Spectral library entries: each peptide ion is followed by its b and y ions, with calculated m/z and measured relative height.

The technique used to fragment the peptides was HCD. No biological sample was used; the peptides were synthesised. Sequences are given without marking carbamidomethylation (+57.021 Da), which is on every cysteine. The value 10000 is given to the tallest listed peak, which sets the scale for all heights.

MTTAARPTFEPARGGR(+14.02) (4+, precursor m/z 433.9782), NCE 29
Mz:233.095; abundance:500; id:b2
Mz:303.178; abundance:100; id:y3
Mz:314.188; abundance:2500; id:y6++
Mz:419.899; abundance:100; id:y11+++
Mz:443.578; abundance:600; id:y12+++
Mz:467.257; abundance:1801; id:y13+++
Mz:489.247; abundance:100; id:b9++
Mz:500.939; abundance:10000; id:y14+++
Mz:534.622; abundance:9600; id:y15+++
Mz:551.294; abundance:1300; id:y10++

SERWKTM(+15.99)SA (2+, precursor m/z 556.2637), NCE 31
Mz:177.087; abundance:3044; id:y2
Mz:217.082; abundance:1305; id:b2
Mz:324.122; abundance:1740; id:y3
Mz:373.183; abundance:3044; id:b3
Mz:394.706; abundance:2174; id:b6++
Mz:425.170; abundance:1740; id:y4
Mz:448.226; abundance:1305; id:y7++
Mz:468.224; abundance:2610; id:b7++
Mz:511.740; abundance:3044; id:b8++
Mz:559.262; abundance:1740; id:b4
Mz:687.357; abundance:10000; id:b5
Mz:788.405; abundance:2610; id:b6

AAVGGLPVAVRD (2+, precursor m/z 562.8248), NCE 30
Mz:143.081; abundance:800; id:b2
Mz:242.150; abundance:600; id:b3
Mz:290.146; abundance:200; id:y2
Mz:299.171; abundance:600; id:b4
Mz:328.690; abundance:900; id:y6++
Mz:356.193; abundance:500; id:b5
Mz:389.214; abundance:200; id:y3
Mz:460.251; abundance:500; id:y4
Mz:469.277; abundance:700; id:b6
Mz:491.788; abundance:200; id:y10++
Mz:559.320; abundance:200; id:y5
Mz:656.373; abundance:10000; id:y6
Mz:769.457; abundance:500; id:y7
Mz:826.478; abundance:1400; id:y8
Mz:883.500; abundance:5098; id:y9
Mz:982.568; abundance:900; id:y10

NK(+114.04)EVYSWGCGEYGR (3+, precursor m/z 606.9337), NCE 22
Mz:232.140; abundance:700; id:y2
Mz:357.188; abundance:1300; id:b2
Mz:371.153; abundance:3000; id:y6++
Mz:395.204; abundance:1700; id:y3
Mz:399.664; abundance:2600; id:y7++
Mz:418.201; abundance:300; id:b6++
Mz:492.703; abundance:3601; id:y8++
Mz:511.241; abundance:1200; id:b7++
Mz:524.246; abundance:1000; id:y4
Mz:536.219; abundance:1700; id:y9++
Mz:539.751; abundance:1000; id:b8++
Mz:581.268; abundance:6602; id:y5
Mz:585.299; abundance:2100; id:b4
Mz:617.751; abundance:1000; id:y10++
Mz:619.767; abundance:700; id:b9++
Mz:741.298; abundance:4700; id:y6
Mz:748.362; abundance:2200; id:b5
Mz:798.320; abundance:10000; id:y7
Mz:835.394; abundance:4500; id:b6
Mz:984.399; abundance:1200; id:y8
Mz:1021.474; abundance:1300; id:b7
Mz:1071.431; abundance:600; id:y9
Mz:1078.495; abundance:1400; id:b8

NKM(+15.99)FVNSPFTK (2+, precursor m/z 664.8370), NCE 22
Mz:147.113; abundance:1300; id:y1
Mz:243.145; abundance:6899; id:b2
Mz:248.160; abundance:1200; id:y2
Mz:390.181; abundance:2300; id:b3
Mz:395.229; abundance:300; id:y3
Mz:492.282; abundance:2900; id:y4
Mz:537.249; abundance:1400; id:b4
Mz:543.768; abundance:400; id:y9++
Mz:579.314; abundance:2000; id:y5
Mz:591.784; abundance:600; id:b10++
Mz:607.816; abundance:3501; id:y10++
Mz:636.317; abundance:2600; id:b5
Mz:693.357; abundance:4600; id:y6
Mz:750.360; abundance:1000; id:b6
Mz:792.425; abundance:2700; id:y7
Mz:837.392; abundance:1100; id:b7
Mz:939.493; abundance:6299; id:y8
Mz:1081.514; abundance:800; id:b9
Mz:1086.529; abundance:10000; id:y9
Mz:1182.561; abundance:1100; id:b10

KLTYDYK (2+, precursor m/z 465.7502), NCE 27
Mz:147.113; abundance:1500; id:y1
Mz:242.186; abundance:700; id:b2
Mz:310.176; abundance:10000; id:y2
Mz:343.234; abundance:200; id:b3
Mz:425.203; abundance:500; id:y3
Mz:506.297; abundance:100; id:b4
Mz:588.266; abundance:700; id:y4
Mz:621.324; abundance:5098; id:b5
Mz:689.314; abundance:5098; id:y5
Mz:784.388; abundance:700; id:b6
Mz:802.398; abundance:4800; id:y6

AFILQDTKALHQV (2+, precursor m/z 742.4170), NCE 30
Mz:118.086; abundance:400; id:y1
Mz:219.113; abundance:9199; id:b2
Mz:246.145; abundance:1899; id:y2
Mz:332.197; abundance:10000; id:b3
Mz:383.204; abundance:4399; id:y3
Mz:445.281; abundance:1500; id:b4
Mz:496.288; abundance:700; id:y4
Mz:520.280; abundance:1200; id:y9++
Mz:567.325; abundance:1600; id:y5
Mz:573.340; abundance:500; id:b5
Mz:576.822; abundance:3999; id:y10++
Mz:619.848; abundance:1300; id:b11++
Mz:633.364; abundance:2400; id:y11++
Mz:683.878; abundance:2900; id:b12++
Mz:695.420; abundance:900; id:y6
Mz:796.468; abundance:2200; id:y7
Mz:911.495; abundance:3999; id:y8
Mz:988.546; abundance:1300; id:b9
Mz:1039.553; abundance:4099; id:y9
Mz:1101.630; abundance:1801; id:b10
Mz:1152.637; abundance:4600; id:y10
Mz:1238.689; abundance:2200; id:b11
Mz:1265.721; abundance:800; id:y11

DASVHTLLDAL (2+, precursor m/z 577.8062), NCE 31
Mz:132.102; abundance:8398; id:y1
Mz:187.071; abundance:5498; id:b2
Mz:203.139; abundance:5801; id:y2
Mz:274.103; abundance:500; id:b3
Mz:318.166; abundance:800; id:y3
Mz:362.685; abundance:200; id:b7++
Mz:419.227; abundance:500; id:b8++
Mz:431.250; abundance:300; id:y4
Mz:476.740; abundance:1600; id:b9++
Mz:510.231; abundance:1700; id:b5
Mz:512.259; abundance:200; id:b10++
Mz:520.293; abundance:200; id:y10++
Mz:611.278; abundance:2700; id:b6
Mz:724.362; abundance:3999; id:b7
Mz:782.441; abundance:200; id:y7
Mz:837.446; abundance:4199; id:b8
Mz:881.509; abundance:100; id:y8
Mz:952.473; abundance:10000; id:b9
Mz:968.541; abundance:500; id:y9
Mz:1023.511; abundance:4700; id:b10

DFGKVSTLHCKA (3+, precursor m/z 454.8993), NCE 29
Mz:218.150; abundance:700; id:y2
Mz:258.123; abundance:2600; id:y4++
Mz:263.103; abundance:1500; id:b2
Mz:314.665; abundance:700; id:y5++
Mz:320.124; abundance:200; id:b3
Mz:365.189; abundance:400; id:y6++
Mz:378.181; abundance:2500; id:y3
Mz:408.705; abundance:800; id:y7++
Mz:458.239; abundance:2200; id:y8++
Mz:493.259; abundance:300; id:b9++
Mz:515.240; abundance:3799; id:y4
Mz:522.287; abundance:1300; id:y9++
Mz:547.287; abundance:700; id:b5
Mz:550.798; abundance:10000; id:y10++
Mz:624.332; abundance:600; id:y11++
Mz:628.324; abundance:1000; id:y5
Mz:634.320; abundance:200; id:b6
Mz:637.322; abundance:300; id:b11++
Mz:729.371; abundance:900; id:y6
Mz:735.367; abundance:700; id:b7
Mz:816.403; abundance:2500; id:y7
Mz:848.451; abundance:300; id:b8
Mz:915.472; abundance:1801; id:y8

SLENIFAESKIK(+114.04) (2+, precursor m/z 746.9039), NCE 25
Mz:201.123; abundance:1200; id:b2
Mz:261.156; abundance:2500; id:y1
Mz:330.166; abundance:700; id:b3
Mz:374.240; abundance:1000; id:y2
Mz:444.209; abundance:2100; id:b4
Mz:502.335; abundance:800; id:y3
Mz:557.293; abundance:2800; id:b5
Mz:582.325; abundance:200; id:y9++
Mz:589.367; abundance:1801; id:y4
Mz:646.846; abundance:800; id:y10++
Mz:703.388; abundance:100; id:y11++
Mz:704.361; abundance:700; id:b6
Mz:718.409; abundance:2500; id:y5
Mz:775.398; abundance:400; id:b7
Mz:789.446; abundance:4399; id:y6
Mz:904.441; abundance:500; id:b8
Mz:936.515; abundance:10000; id:y7
Mz:991.473; abundance:200; id:b9
Mz:1049.599; abundance:1100; id:y8
Mz:1119.568; abundance:300; id:b10
Mz:1163.642; abundance:1200; id:y9
Mz:1232.652; abundance:1600; id:b11
Mz:1292.684; abundance:500; id:y10

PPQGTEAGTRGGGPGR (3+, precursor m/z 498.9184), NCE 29
Mz:407.718; abundance:625; id:y9++
Mz:443.236; abundance:3750; id:y5
Mz:498.249; abundance:1250; id:b10++
Mz:558.281; abundance:625; id:y12++
Mz:586.792; abundance:6250; id:y13++
Mz:650.821; abundance:5000; id:y14++
Mz:699.348; abundance:10000; id:y15++